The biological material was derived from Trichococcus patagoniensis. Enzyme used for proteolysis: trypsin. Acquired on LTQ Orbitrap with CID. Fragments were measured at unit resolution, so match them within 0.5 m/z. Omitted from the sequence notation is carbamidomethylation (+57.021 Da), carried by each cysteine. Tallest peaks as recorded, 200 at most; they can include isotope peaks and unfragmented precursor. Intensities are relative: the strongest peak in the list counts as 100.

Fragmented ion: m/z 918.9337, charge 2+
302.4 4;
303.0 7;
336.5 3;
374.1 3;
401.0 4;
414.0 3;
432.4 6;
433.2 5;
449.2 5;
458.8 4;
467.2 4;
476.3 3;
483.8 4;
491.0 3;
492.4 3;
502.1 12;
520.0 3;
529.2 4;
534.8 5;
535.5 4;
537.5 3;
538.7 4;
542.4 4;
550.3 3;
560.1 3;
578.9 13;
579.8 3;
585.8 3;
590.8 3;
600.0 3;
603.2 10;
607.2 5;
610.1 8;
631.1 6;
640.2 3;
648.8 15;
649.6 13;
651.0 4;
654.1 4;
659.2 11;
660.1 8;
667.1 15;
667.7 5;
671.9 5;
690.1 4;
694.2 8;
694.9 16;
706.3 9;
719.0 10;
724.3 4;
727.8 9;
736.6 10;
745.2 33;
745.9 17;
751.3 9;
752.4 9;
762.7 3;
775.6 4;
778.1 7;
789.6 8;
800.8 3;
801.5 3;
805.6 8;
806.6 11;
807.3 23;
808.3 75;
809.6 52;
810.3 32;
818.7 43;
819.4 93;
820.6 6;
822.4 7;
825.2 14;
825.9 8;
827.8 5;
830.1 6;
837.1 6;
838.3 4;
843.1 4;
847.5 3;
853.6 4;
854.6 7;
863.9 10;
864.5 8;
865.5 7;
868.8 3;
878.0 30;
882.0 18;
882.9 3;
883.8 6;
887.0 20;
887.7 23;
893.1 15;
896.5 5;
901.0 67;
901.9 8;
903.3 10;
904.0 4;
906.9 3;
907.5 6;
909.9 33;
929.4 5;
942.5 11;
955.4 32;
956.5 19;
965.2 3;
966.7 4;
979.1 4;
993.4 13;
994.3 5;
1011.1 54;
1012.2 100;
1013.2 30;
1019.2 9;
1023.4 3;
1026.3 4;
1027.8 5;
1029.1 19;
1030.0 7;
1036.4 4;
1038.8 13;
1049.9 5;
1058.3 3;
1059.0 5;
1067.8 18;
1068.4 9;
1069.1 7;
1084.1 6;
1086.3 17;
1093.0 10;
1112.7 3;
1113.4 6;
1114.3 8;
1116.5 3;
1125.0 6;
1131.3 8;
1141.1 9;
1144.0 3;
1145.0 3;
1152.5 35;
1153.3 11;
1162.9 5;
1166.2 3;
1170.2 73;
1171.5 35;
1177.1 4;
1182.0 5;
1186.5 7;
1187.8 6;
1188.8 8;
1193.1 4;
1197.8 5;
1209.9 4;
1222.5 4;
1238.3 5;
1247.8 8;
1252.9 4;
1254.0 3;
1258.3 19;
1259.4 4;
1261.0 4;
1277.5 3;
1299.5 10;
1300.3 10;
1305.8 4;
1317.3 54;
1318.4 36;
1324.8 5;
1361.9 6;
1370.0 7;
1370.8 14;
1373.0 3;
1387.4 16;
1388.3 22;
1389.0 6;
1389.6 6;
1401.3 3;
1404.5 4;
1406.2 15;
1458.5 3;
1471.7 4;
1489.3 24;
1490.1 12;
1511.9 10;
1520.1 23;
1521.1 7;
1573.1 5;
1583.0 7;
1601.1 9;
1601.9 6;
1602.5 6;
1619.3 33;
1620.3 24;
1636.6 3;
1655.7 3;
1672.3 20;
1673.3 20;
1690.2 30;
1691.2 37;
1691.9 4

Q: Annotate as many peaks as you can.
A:
578.9 y5
694.2 y6
751.3 y7
808.3 y8
955.4 y9
1012.2 y10
1113.4 y11
1170.2 y12
1317.3 y13
659.2 y13 2+
1388.3 y14
694.9 y14 2+
1489.3 y15
745.2 y15 2+
818.7 y16 2+
520.0 b5
667.1 b6
825.2 b8
882.0 b9
1029.1 b10
1086.3 b11
1258.3 b13
1619.3 b16
414.0 y4-H2O
1300.3 y13-NH3
502.1 b5-H2O
807.3 b8-H2O
1011.1 b10-H2O
1068.4 b11-H2O
1387.4 b14-H2O
909.9 parent-H2O 2+
579.8 y5 isotope
882.9 b9 isotope
956.5 y9 isotope
1013.2 y10 isotope
1030.0 b10 isotope
1259.4 b13 isotope
1318.4 y13 isotope
1490.1 y15 isotope
1620.3 b16 isotope

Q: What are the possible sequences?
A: SLFTAM(ox)GTGFGGDFDVAK
Reliability: 0.99

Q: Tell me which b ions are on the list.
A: b5, b6, b8, b9, b10, b11, b13 and b16.

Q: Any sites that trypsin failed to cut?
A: The peptide contains none.

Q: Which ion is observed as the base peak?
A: m/z 1012.2 represents y10, namely the last 10 residues (GFGGDFDVAK), charge 1+.